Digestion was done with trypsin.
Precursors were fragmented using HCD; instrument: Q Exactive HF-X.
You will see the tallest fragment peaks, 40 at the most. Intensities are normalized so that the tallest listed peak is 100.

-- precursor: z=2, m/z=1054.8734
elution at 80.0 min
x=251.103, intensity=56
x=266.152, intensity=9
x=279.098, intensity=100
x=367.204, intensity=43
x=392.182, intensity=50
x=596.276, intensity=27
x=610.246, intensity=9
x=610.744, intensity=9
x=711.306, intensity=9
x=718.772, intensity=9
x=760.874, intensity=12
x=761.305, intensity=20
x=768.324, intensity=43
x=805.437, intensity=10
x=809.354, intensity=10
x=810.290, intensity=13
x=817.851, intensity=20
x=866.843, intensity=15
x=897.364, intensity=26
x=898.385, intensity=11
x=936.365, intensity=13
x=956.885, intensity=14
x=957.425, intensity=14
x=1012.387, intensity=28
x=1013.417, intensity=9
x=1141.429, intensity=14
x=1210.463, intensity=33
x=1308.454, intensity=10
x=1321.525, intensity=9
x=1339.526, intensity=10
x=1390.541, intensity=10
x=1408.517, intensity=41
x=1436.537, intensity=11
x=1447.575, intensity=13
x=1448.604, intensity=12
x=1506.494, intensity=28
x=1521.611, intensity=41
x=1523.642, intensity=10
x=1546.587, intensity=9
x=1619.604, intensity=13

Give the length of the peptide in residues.
Number of residues: 17.

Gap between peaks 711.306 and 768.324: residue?
The residue mass of glycine (G) is 57.021, which matches the gap of 57.018.

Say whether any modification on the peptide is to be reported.
Yes. Modification(s): phosphorylation on S5, phosphorylation on S7 and a heavy SILAC label on R17.

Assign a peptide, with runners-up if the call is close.
DYLLS(ph)ES(ph)EDEGDNDGER(+6), near certain, 99%

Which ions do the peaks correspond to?
| m/z | ion |
|---|---|
| 367.204 | y3 |
| 596.276 | y5 |
| 711.306 | y6 |
| 768.324 | y7 |
| 897.364 | y8 |
| 1012.387 | y9 |
| 1141.429 | y10 |
| 1308.454 | y11 |
| 279.098 | b2 |
| 392.182 | b3 |
| 1210.463 | y11-H3PO4 |
| 1506.494 | y13-H3PO4 |
| 1619.604 | y14-H3PO4 |
| 810.290 | y14-H3PO4²⁺ |
| 866.843 | y15-H3PO4²⁺ |
| 251.103 | a2 |